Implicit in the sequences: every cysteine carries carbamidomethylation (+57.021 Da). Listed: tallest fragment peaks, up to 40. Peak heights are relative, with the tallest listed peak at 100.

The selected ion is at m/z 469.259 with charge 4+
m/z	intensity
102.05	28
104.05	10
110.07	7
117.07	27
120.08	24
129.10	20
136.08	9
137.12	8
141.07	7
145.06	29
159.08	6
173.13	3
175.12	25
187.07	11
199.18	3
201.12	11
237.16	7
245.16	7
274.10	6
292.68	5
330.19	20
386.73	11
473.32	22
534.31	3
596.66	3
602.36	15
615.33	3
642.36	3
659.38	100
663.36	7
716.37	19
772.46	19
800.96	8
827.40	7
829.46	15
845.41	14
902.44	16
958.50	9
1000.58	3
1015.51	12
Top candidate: SGETVRLMDLLGEGLKR
P(correct): 0.99
Modified residues: none
Chemical formula: C79H140N24O26S
Intensity explained: 66%
Protein: Arginine--tRNA ligase, cytoplasmic (RARS1, P54136)
Location: 456-472
Species: Homo sapiens
Fragment matches:
102.05	28	imm. E
104.05	10	imm. M
110.07	7	unassigned
117.07	27	a2
120.08	24	unassigned
129.10	20	unassigned
136.08	9	unassigned
137.12	8	unassigned
141.07	7	unassigned
145.06	29	b2
159.08	6	internal GE-28
173.13	3	internal TV-28
175.12	25	y1
187.07	11	internal GE
199.18	3	unassigned
201.12	11	internal TV
237.16	7	y4(2+)
245.16	7	unassigned
274.10	6	b3
292.68	5	y5-18(2+)
330.19	20	y6(2+)
386.73	11	y7(2+)
473.32	22	y4
534.31	3	y14(3+)
596.66	3	unassigned
602.36	15	y5
615.33	3	unassigned
642.36	3	y6-17
659.38	100	y6
663.36	7	unassigned
716.37	19	unassigned
772.46	19	y7
800.96	8	y14(2+)
827.40	7	unassigned
829.46	15	unassigned
845.41	14	unassigned
902.44	16	unassigned
958.50	9	unassigned
1000.58	3	y9
1015.51	12	unassigned

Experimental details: The sample was obtained from Homo sapiens. Digestion was done with trypsin. The technique used to fragment the peptides was HCD.